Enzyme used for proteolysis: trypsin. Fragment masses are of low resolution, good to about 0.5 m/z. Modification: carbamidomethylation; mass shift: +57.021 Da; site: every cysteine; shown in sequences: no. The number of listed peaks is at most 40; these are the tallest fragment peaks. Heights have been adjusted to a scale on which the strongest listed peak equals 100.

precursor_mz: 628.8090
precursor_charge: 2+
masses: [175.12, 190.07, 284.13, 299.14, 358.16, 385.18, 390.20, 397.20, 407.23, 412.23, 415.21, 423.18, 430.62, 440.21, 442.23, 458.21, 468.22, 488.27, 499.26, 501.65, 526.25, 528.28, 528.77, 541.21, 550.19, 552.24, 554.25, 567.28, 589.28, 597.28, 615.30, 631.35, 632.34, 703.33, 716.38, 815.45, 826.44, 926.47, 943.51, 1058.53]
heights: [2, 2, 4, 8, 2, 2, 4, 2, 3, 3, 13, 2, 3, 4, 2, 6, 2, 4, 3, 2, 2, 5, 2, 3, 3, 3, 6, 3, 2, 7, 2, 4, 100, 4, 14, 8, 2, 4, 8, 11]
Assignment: TPDQVK[+100.0160]EIAR
Probability correct: 0.90
Alternative assignments: none found
Mods: succinylation on K6; Molecular formula: C53H89N15O20; Explained intensity: 21%; Backbone bonds with an ion: 6 of 9; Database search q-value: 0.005; Order taken from the database: T1-P2, E7-A9
Ions assigned:
ion	m/z
y1	175.12
b4	442.23
y4	488.27
b5	541.21
y5	716.38
y6	815.45
y7-NH3	926.47
y7	943.51
y8	1058.53